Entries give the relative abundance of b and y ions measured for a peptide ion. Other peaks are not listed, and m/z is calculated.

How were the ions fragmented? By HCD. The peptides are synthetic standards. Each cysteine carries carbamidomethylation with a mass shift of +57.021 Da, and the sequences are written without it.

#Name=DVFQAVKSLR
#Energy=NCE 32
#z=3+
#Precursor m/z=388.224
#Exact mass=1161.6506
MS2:
801.49, 12.3% y7 / 673.44, 100.0% y6 / 602.40, 38.5% y5 / 503.33, 46.1% y4 / 474.78, 26.1% y8 2+ / 401.25, 7.7% y7 2+ /
375.24, 32.3% y3 / 337.22, 7.7% y6 2+ / 301.70, 1.5% y5 2+ / 288.20, 4.6% y2 / 252.17, 4.6% y4 2+ / 215.10, 7.7% b2 /
175.12, 18.5% y1

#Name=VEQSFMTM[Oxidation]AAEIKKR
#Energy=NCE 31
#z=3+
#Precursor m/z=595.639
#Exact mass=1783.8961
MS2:
1194.63, 18.2% y10 / 1063.59, 18.2% y9 / 962.55, 9.1% y8 / 843.42, 36.4% y14 2+ / 815.51, 27.3% y7 / 778.90, 100.0% y13 2+ /
744.47, 27.3% y6 / 714.87, 90.9% y12 2+ / 673.44, 18.2% y5 / 671.35, 54.5% y11 2+ / 597.82, 81.8% y10 2+ / 544.39, 18.2% y4 /
532.30, 72.7% y9 2+ / 481.78, 18.2% y8 2+ / 431.31, 18.2% y3 / 357.18, 18.2% b3 / 303.21, 18.2% y2 / 229.12, 90.9% b2 /
175.12, 72.7% y1

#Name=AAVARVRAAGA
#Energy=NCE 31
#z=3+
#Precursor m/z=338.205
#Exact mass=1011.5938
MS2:
544.32, 7.0% y6 / 471.29, 76.0% y10 2+ / 435.77, 100.0% y9 2+ / 398.25, 3.0% b8 2+ / 386.23, 19.0% y8 2+ / 362.73, 4.0% b7 2+ /
350.71, 5.0% y7 2+ / 147.08, 11.0% y2 / 143.08, 13.0% b2

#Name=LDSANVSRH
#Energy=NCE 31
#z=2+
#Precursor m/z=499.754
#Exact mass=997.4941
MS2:
885.42, 52.0% y8 / 843.43, 22.0% b8 / 770.39, 94.0% y7 / 683.36, 40.0% y6 / 612.32, 85.0% y5 / 501.23, 4.0% b5 /
498.28, 39.0% y4 / 443.21, 58.0% y8 2+ / 422.22, 5.0% b8 2+ / 399.21, 70.0% y3 / 387.19, 4.0% b4 / 385.70, 100.0% y7 2+ /
342.18, 15.0% y6 2+ / 316.15, 25.0% b3 / 312.18, 11.0% y2 / 306.66, 11.0% y5 2+ / 229.12, 69.0% b2 / 156.08, 50.0% y1

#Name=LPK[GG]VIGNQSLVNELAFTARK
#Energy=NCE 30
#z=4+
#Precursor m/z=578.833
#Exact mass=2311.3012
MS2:
1148.64, 6.0% y10 / 1051.59, 6.0% b9 / 1049.57, 21.0% y9 / 964.56, 3.0% b8 / 935.53, 12.0% y8 / 880.99, 3.0% y16 2+ /
836.50, 16.0% b7 / 824.44, 8.0% y15 2+ / 806.49, 22.0% y7 / 795.93, 4.0% y14 2+ / 753.92, 4.0% b13 2+ / 738.91, 15.0% y13 2+ /
733.75, 9.0% y19 3+ / 722.74, 3.0% b19 3+ / 722.46, 16.0% b6 / 701.40, 4.0% y18 3+ / 693.40, 53.0% y6 / 674.88, 100.0% y12 2+ /
665.43, 20.0% b5 / 632.37, 15.0% b11 2+ / 631.37, 55.0% y11 2+ / 622.37, 46.0% y5 / 582.84, 2.0% b10 2+ / 574.82, 84.0% y10 2+ /
552.35, 29.0% b4 / 526.30, 11.0% b9 2+ / 525.29, 36.0% y9 2+ / 482.78, 11.0% b8 2+ / 475.30, 21.0% y4 / 468.27, 5.0% y8 2+ /
453.28, 7.0% b3 / 421.25, 2.0% y11 3+ / 418.75, 11.0% b7 2+ / 403.75, 6.0% y7 2+ / 374.25, 7.0% y3 / 347.21, 7.0% y6 2+ /
311.69, 5.0% y5 2+ / 303.21, 3.0% y2 / 211.14, 5.0% b2 / 147.11, 4.0% y1

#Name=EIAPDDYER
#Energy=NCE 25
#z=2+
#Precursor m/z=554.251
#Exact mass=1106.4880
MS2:
865.37, 30.0% y7 / 794.33, 58.0% y6 / 697.28, 7.0% y5 / 582.25, 5.0% y4 / 467.22, 3.0% y3 / 433.19, 34.0% y7 2+ /
397.67, 100.0% y6 2+ / 314.17, 6.0% b3 / 304.16, 1.0% y2 / 243.13, 17.0% b2 / 175.12, 2.0% y1

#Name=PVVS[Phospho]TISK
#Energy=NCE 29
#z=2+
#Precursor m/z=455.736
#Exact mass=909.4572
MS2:
813.41, 6.0% y7 / 764.36, 14.0% b7 / 677.33, 37.0% b6 / 564.24, 100.0% b5 / 407.21, 4.0% y7 2+ / 347.23, 2.0% y3 /
234.14, 28.0% y2 / 197.13, 3.0% b2 / 147.11, 25.0% y1